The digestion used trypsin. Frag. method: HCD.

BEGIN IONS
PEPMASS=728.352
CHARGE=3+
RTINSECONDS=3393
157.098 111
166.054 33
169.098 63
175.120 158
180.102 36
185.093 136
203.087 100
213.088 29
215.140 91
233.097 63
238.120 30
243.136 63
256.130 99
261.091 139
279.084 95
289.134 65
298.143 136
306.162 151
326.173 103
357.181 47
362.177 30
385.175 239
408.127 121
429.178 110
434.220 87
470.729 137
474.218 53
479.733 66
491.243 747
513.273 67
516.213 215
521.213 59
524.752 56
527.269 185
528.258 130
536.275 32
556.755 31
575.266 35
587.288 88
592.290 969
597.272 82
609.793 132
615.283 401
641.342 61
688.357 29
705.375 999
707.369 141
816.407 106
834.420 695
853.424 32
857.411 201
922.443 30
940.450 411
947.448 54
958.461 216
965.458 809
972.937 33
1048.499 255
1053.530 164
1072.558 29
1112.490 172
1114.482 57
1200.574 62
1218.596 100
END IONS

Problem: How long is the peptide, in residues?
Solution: Residue count: 19.

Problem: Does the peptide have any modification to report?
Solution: Yes - oxidation on M11.

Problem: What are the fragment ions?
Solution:
| m/z | ion |
|---|---|
| 175.120 | y1 +R |
| 306.162 | y2 +M |
| 434.220 | y3 +Q |
| 491.243 | y4 +G |
| 592.290 | y5 +T |
| 705.375 | y6 +L |
| 834.420 | y7 +E |
| 965.458 | y8 +M |
| 1112.490 | y9 +M[+15.9949] |
| 556.755 | y9++ |
| 1048.499 | y18++ |
| 185.093 | b2 +SP |
| 256.130 | b3 +A |
| 385.175 | b4 +E |
| 516.213 | b5 +M |
| 615.283 | b6 +V |
| 857.411 | b8 +LE |
| 958.461 | b9 +T |
| 289.134 | y2-NH3 |
| 474.218 | y4-NH3 |
| 575.266 | y5-NH3 |
| 816.407 | y7-H2O |
| 947.448 | y8-H2O |
| 524.752 | y9-CH4SO++ |
| 238.120 | b3-H2O |
| 597.272 | b6-H2O |
| 940.450 | b9-H2O |
| 1053.530 | b10-H2O |
| 1200.574 | b11-H2O |
| 157.098 | a2 |
| 357.181 | a4 |
| 587.288 | a6 |
| 169.098 | int PA |
| 215.140 | int TL |
| 233.097 | int EM-CO |
| 243.136 | int LE |
| 261.091 | int EM |
| 279.084 | int M[+15.9949]M |
| 298.143 | int PAE |
| 362.177 | int TLM[+15.9949] |
| 408.127 | int M[+15.9949]ME |
| 521.213 | int LM[+15.9949]ME |

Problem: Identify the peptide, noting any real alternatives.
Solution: SPAEMVLETLM[+15.9949]MELTGQMR
How sure: 99%

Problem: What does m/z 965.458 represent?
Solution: m/z 965.458 is identified as y8, representing the last 8 residues (MELTGQMR), charge 1+.